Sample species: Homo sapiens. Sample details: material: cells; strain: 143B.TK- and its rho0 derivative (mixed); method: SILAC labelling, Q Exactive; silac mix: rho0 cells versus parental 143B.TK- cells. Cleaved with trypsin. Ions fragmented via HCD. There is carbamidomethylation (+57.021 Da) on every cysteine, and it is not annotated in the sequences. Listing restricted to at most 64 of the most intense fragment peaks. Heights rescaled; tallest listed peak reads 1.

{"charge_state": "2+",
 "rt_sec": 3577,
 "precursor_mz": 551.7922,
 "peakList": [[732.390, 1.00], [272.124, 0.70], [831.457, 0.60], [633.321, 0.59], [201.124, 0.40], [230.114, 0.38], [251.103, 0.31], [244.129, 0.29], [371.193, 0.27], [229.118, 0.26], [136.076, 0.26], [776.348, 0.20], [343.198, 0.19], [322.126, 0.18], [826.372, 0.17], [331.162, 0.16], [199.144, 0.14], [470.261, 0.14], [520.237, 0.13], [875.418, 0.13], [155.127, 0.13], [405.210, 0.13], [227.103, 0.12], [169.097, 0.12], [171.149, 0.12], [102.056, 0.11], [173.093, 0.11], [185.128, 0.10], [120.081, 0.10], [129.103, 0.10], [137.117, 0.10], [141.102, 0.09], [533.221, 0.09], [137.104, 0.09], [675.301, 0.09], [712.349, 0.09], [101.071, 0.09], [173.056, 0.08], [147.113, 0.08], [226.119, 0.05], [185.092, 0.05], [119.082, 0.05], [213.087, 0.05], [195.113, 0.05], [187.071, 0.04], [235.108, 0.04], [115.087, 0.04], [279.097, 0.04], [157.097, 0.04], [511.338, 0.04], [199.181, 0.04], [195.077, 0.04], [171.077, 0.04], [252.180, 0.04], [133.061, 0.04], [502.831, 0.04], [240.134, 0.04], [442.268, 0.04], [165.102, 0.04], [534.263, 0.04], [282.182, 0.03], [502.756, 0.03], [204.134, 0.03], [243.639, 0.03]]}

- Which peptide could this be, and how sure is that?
  N(deam)GVVVLDNSGK (confident, 99%)

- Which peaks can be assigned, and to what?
  y1-H2O at 129.103, y1 at 147.113, internal-GV at 157.097, internal-VV-CO at 171.149, b2 at 173.056, internal-VV at 199.144, internal-LD-CO at 201.124, y2 at 204.134, internal-LD at 229.118, a3 at 244.129, b3 at 272.124, a4 at 343.198, b4 at 371.193, y4 at 405.210, a5 at 442.268, b5 at 470.261, y5 at 520.237, y6 at 633.321, y7 at 732.390, y8 at 831.457

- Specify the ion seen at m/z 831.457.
  The signal at m/z 831.457 is annotated y8: the last 8 residues (VVLDNSGK), charge 1+.

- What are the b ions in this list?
  b2, b3, b4 and b5.

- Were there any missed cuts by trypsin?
  Zero missed sites.

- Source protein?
  PR domain zinc finger protein 2 (PRDM2, Q13029), residues 1381 to 1391.